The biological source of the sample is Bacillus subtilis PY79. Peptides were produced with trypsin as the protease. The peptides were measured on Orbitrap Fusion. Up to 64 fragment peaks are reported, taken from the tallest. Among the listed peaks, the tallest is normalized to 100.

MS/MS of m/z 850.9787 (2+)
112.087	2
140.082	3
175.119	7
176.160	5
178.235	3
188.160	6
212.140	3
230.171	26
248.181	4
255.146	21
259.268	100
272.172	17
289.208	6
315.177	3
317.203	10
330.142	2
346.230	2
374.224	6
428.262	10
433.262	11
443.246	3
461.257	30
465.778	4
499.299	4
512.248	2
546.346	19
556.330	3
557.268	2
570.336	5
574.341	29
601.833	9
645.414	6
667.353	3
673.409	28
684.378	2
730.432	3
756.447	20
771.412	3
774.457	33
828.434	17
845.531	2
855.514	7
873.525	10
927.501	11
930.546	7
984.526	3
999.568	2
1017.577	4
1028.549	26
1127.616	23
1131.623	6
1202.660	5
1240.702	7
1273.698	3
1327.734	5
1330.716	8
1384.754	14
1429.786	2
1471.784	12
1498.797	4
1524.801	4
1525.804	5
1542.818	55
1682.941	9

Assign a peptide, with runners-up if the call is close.
* [TMT6plex]-SGSIVTVGSNAAGVPR | 99%

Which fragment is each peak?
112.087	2 [imm. R-NH3]
140.082	3 [?]
175.119	7 [y1]
176.160	5 [?]
178.235	3 [?]
188.160	6 [?]
212.140	3 [?]
230.171	26 [whole tag]
248.181	4 [?]
255.146	21 [y2-NH3]
259.268	100 [?]
272.172	17 [y2]
289.208	6 [a1]
315.177	3 [?]
317.203	10 [b1]
330.142	2 [int GSNA]
346.230	2 [a2]
374.224	6 [b2]
428.262	10 [y4]
433.262	11 [a3]
443.246	3 [b3-H2O]
461.257	30 [b3]
465.778	4 [?]
499.299	4 [y5]
512.248	2 [?]
546.346	19 [a4]
556.330	3 [b4-H2O]
557.268	2 [?]
570.336	5 [y6]
574.341	29 [b4]
601.833	9 [?]
645.414	6 [a5]
667.353	3 [y7-NH3]
673.409	28 [b5]
684.378	2 [y7]
730.432	3 [?]
756.447	20 [b6-H2O]
771.412	3 [y8]
774.457	33 [b6]
828.434	17 [y9]
845.531	2 [a7]
855.514	7 [b7-H2O]
873.525	10 [b7]
927.501	11 [y10]
930.546	7 [b8]
984.526	3 [?]
999.568	2 [b9-H2O]
1017.577	4 [b9]
1028.549	26 [y11]
1127.616	23 [y12]
1131.623	6 [b10]
1202.660	5 [b11]
1240.702	7 [y13]
1273.698	3 [b12]
1327.734	5 [y14]
1330.716	8 [b13]
1384.754	14 [y15]
1429.786	2 [b14]
1471.784	12 [?]
1498.797	4 [?]
1524.801	4 [?]
1525.804	5 [?]
1542.818	55 [?]
1682.941	9 [?]

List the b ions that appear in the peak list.
b1, b2, b3, b4, b5, b6, b7, b8, b9, b10, b11, b12, b13 and b14.

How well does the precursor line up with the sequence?
Calculated m/z 850.9783 implies an error of +0.5 ppm.